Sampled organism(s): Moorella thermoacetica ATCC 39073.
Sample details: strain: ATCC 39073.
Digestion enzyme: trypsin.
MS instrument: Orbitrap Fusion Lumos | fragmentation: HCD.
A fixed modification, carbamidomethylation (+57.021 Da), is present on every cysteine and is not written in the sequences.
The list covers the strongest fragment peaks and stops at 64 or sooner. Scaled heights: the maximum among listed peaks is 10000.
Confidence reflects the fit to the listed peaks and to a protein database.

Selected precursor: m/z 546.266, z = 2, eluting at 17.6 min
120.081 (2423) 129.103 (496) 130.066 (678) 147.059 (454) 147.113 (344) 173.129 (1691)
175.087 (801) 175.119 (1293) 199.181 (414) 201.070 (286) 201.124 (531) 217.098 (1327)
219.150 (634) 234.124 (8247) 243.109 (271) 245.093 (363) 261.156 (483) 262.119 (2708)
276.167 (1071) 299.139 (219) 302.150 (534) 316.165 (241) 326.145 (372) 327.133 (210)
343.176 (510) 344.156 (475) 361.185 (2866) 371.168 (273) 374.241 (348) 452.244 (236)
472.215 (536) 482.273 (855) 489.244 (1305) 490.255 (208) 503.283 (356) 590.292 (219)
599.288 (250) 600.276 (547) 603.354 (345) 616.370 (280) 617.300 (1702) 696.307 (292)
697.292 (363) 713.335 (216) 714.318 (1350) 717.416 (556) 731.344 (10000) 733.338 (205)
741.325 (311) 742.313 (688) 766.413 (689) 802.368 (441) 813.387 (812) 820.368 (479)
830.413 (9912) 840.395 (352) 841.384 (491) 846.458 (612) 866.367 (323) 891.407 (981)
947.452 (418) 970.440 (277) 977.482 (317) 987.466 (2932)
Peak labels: 175.119 -> y1 +R | 489.244 -> y4 +QGE | 617.300 -> y5 +Q | 830.413 -> y7 +VN | 977.482 -> y8 +F | 262.119 -> b2 +NF | 361.185 -> b3 +V | 731.344 -> b6 +NQQ | 472.215 -> y4-NH3 | 599.288 -> y5-H2O | 600.276 -> y5-NH3 | 813.387 -> y7-NH3 | 245.093 -> b2-NH3 | 343.176 -> b3-H2O | 713.335 -> b6-H2O | 714.318 -> b6-NH3 | 234.124 -> a2 | 243.109 -> NQ internal | 371.168 -> NQQ internal | 120.081 -> Imm-F
Peptide matches:
#1 NFVNQQGER 99%
Chemical formula: C45H70N16O16
Calculated monoisotopic mass: 1090.5156 Da
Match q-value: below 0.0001
Organism: Moorella thermoacetica
Precursor neutral mass: 1090.517 Da